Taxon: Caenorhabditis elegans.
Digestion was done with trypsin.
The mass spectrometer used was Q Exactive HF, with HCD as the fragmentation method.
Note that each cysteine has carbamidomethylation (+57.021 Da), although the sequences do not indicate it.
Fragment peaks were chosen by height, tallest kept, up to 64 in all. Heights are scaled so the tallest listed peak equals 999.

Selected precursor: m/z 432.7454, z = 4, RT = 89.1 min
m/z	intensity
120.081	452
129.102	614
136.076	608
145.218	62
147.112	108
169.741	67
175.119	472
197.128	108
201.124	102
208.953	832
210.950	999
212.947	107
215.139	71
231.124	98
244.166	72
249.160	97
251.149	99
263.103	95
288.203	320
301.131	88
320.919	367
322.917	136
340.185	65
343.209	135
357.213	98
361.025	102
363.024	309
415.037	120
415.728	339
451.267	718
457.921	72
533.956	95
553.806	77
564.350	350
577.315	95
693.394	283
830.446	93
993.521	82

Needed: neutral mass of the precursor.
Subtract 1.00728 from the m/z and multiply the result by 4: 1726.952 Da.

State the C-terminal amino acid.
Arginine (R)

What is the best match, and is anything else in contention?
{"KLDKHLYHELYLR": "99%"}

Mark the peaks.
mz,ion
451.267,y3
136.076,immonium Y
175.119,y1
564.350,y4
415.728,y6++
288.203,y2
693.394,y5
251.149,int HL
357.213,b3
533.956,y12+++
830.446,y6
301.131,int YH
993.521,y7
553.806,y8++
457.921,y10+++
340.185,b3-NH3

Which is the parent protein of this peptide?
Large ribosomal subunit protein eL19 (rpl-19, O02639), residues 114 to 126.

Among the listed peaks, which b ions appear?
b3.

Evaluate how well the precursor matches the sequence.
The mass error is +0.4 ppm, as the calculated m/z is 432.7452.